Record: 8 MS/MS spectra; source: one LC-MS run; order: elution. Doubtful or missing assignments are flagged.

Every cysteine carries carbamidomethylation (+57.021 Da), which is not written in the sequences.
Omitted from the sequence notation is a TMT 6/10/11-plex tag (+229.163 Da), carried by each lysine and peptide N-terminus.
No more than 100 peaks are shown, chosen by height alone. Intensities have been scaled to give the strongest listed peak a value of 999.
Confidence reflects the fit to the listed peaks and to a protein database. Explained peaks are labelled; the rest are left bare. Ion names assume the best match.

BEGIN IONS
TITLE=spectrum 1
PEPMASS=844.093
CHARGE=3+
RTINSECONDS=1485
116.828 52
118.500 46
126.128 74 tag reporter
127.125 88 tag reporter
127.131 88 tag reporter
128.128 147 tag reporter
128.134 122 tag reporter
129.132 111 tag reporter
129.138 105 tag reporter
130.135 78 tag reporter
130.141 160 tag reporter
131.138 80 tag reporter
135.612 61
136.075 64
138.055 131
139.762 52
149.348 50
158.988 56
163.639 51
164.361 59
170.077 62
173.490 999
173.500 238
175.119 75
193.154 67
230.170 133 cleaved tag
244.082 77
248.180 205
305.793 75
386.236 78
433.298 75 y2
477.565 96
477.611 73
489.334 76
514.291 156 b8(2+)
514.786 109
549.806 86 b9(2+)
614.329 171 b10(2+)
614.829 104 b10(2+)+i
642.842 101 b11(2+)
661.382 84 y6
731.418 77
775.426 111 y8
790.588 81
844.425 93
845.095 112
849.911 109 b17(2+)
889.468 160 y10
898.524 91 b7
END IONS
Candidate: RAAAAEVEAEGGGGGEGGGGGGGGGK
Conf.: 90%

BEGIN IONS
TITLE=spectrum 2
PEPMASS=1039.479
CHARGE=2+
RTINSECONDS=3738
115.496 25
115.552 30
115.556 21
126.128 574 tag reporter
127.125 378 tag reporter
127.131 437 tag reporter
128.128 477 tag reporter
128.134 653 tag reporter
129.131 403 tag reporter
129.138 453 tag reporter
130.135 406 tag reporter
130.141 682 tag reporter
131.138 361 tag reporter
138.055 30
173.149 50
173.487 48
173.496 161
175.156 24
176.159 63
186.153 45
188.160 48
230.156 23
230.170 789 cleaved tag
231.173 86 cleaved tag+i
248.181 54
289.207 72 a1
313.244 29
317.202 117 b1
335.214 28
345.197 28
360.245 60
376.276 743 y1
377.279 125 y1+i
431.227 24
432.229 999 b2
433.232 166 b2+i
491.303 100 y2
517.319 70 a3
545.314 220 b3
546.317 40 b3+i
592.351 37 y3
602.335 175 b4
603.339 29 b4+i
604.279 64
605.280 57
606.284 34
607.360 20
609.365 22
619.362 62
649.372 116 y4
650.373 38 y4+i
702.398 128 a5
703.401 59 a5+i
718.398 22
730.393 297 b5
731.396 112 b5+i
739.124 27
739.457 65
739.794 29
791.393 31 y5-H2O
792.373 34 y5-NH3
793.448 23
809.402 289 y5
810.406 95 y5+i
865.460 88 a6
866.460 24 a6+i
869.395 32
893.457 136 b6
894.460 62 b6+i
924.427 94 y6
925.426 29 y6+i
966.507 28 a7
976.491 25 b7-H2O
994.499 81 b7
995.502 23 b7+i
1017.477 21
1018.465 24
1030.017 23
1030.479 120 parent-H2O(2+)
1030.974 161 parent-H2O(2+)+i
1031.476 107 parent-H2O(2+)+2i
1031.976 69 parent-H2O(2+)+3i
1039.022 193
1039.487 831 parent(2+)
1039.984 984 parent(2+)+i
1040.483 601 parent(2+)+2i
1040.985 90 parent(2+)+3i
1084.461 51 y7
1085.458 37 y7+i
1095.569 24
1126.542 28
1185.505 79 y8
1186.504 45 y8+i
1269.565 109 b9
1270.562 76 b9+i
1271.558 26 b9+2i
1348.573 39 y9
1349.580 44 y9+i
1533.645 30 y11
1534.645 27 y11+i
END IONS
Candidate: SDIGQYTCDCGTDK
Conf.: 99%

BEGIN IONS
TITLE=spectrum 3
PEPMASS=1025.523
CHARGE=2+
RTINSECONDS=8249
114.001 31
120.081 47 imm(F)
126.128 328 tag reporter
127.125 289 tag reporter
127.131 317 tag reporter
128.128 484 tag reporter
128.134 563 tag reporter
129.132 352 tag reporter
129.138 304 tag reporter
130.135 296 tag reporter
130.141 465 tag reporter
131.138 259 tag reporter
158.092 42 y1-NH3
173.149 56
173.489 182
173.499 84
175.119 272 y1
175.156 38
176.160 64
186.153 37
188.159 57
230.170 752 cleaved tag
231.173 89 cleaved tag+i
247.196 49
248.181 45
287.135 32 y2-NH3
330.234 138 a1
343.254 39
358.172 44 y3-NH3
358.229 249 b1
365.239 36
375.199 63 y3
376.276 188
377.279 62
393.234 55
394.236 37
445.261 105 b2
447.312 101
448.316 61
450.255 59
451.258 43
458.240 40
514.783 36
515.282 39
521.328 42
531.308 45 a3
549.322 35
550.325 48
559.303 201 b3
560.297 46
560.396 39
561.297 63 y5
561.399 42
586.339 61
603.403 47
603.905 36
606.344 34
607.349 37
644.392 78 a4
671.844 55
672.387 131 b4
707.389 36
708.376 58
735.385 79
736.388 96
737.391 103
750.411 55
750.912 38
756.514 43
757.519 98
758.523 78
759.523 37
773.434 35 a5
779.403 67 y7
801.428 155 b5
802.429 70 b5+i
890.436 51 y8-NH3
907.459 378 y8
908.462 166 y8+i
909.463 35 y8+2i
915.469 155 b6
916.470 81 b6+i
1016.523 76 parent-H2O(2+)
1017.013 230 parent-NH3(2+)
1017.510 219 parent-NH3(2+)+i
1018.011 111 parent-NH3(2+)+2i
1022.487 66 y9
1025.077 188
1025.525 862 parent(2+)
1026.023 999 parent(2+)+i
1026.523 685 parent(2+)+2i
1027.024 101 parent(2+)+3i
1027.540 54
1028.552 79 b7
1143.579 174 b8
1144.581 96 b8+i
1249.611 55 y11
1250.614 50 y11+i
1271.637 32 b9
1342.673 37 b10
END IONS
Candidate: QSNLENLDQAFSVAER
Conf.: 99%

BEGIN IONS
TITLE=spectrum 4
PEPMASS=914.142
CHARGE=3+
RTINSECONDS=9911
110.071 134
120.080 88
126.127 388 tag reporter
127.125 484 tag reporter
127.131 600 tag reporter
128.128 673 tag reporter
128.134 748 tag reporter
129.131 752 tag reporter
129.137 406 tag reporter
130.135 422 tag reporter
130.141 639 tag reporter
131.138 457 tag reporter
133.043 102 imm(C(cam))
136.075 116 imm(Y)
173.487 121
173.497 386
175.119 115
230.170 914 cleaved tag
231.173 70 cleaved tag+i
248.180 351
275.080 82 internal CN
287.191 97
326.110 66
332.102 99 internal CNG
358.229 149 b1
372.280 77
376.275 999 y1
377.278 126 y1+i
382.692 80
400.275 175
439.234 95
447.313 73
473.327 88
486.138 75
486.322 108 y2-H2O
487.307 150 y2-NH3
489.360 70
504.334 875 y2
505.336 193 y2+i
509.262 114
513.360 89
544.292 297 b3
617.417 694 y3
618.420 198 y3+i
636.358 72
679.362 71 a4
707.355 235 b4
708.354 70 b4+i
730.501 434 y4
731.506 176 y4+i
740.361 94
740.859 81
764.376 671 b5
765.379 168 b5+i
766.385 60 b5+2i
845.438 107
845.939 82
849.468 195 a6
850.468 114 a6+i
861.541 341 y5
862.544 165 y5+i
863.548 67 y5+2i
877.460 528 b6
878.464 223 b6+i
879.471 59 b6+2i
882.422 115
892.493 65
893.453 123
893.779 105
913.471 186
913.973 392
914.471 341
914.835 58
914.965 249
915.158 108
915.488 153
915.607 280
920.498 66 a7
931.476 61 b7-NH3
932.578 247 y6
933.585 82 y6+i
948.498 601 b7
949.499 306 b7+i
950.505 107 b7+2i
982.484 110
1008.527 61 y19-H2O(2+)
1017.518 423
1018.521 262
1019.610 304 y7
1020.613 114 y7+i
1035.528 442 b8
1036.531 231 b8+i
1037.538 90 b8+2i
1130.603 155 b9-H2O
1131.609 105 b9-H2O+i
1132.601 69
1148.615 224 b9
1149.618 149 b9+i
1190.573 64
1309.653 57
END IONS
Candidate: QGEYGLASICNGGGGASAMLIQK
Conf.: 99%

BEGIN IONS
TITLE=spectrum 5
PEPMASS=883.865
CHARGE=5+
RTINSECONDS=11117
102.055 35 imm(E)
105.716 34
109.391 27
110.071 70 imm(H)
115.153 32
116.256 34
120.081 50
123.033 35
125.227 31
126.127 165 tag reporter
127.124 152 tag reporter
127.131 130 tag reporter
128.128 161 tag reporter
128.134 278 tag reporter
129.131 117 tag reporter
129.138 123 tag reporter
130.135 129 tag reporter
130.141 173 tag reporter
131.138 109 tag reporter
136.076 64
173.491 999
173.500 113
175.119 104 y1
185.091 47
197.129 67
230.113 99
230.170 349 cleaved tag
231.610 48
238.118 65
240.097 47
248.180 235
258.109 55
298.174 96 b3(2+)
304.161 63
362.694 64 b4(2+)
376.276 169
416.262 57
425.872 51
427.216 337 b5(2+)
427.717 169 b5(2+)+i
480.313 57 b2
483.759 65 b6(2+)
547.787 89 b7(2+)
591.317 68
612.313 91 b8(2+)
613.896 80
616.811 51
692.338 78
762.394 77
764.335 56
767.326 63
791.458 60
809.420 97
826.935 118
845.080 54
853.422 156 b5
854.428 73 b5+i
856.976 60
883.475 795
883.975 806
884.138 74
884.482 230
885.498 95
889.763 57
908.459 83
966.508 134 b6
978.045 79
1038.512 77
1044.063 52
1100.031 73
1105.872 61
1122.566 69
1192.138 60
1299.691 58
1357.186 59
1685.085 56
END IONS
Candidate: LHDEEIQELQAQIQEQHVQIDM[+15.9949]DVSKPDLTAALR
Conf.: 60%
Other candidates: anything else (40%)

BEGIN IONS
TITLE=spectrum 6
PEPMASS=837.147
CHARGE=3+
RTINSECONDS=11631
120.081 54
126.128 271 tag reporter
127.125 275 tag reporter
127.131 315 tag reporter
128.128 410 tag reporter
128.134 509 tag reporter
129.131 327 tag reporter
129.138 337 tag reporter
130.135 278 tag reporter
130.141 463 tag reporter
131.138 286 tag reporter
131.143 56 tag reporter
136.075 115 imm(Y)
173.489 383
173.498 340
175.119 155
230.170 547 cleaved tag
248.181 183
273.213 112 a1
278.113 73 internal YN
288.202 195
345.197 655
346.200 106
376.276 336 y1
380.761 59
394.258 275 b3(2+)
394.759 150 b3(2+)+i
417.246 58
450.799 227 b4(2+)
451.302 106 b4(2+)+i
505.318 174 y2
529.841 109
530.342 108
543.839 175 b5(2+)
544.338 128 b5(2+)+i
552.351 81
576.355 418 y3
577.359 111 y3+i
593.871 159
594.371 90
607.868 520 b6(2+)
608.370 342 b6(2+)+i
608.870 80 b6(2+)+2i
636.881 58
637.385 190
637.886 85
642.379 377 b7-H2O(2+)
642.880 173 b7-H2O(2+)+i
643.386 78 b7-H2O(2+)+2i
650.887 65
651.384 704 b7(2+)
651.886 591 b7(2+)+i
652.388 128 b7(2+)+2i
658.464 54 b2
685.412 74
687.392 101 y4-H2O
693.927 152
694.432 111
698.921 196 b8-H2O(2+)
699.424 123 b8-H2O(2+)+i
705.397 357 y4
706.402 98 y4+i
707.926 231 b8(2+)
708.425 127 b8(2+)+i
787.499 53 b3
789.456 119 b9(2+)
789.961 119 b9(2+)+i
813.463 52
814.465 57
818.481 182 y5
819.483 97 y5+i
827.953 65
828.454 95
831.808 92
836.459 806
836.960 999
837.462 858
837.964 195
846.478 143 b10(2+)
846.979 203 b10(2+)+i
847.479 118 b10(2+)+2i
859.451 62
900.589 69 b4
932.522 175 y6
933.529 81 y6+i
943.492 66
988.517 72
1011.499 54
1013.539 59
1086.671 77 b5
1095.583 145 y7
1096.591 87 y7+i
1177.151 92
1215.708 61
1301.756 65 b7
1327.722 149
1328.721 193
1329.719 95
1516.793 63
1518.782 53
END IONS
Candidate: AKELWQSIYNLEAEK
Conf.: 99%

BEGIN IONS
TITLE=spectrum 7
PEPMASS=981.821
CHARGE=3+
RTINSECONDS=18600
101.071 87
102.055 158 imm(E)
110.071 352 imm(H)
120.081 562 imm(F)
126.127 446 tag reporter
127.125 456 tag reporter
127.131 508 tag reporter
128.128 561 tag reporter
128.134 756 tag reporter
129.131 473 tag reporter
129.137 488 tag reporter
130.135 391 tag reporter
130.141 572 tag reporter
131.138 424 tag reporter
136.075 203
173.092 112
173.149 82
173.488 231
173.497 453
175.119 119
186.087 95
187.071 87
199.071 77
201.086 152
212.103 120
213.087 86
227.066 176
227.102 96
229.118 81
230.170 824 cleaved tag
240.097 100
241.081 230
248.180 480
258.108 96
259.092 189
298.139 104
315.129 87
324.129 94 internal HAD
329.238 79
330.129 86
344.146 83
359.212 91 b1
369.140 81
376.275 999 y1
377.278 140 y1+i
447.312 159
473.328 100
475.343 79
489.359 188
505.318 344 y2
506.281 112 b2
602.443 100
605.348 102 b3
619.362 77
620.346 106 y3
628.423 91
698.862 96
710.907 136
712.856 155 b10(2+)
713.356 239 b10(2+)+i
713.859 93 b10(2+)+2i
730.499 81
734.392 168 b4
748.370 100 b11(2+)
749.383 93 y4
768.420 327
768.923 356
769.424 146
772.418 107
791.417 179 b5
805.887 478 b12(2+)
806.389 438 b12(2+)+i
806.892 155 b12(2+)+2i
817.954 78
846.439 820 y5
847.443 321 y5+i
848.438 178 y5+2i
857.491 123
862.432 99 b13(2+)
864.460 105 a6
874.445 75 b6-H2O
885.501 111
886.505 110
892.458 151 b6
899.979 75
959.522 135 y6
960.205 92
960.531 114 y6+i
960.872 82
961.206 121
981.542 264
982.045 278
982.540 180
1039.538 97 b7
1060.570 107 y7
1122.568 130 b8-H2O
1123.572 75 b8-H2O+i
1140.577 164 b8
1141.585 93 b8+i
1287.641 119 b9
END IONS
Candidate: EFVEGTFTFHADLCTLPEDEK
Conf.: 99%

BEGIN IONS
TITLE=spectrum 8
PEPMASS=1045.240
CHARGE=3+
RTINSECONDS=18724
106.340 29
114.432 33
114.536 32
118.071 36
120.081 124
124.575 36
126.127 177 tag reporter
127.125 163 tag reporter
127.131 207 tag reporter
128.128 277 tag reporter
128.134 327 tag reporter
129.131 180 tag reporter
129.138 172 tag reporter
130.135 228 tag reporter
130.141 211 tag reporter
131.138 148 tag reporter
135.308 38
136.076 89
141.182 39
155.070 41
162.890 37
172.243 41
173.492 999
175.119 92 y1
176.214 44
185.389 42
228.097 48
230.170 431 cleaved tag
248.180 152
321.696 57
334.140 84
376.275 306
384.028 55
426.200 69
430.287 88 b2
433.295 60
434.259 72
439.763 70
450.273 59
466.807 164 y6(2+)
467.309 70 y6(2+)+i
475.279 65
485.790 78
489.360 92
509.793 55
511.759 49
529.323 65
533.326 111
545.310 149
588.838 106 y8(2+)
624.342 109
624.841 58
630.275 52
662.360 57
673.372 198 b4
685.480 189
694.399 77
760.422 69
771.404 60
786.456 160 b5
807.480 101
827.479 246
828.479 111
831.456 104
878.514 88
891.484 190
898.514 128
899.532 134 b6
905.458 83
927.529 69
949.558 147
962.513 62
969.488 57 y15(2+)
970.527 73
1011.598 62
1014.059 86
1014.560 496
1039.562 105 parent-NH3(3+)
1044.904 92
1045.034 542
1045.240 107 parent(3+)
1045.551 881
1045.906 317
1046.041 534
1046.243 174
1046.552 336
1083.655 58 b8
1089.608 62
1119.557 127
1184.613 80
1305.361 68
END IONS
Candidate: SLQDIIAILGMDELSEEDKLTVSR
Conf.: 90%

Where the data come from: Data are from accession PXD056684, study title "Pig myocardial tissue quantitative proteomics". The biological material was derived from Sus scrofa domesticus. The sample: strain: Large White; material: myocardial tissue. Cleaved with trypsin. Fragmentation was carried out by HCD, with Orbitrap Fusion as the instrument.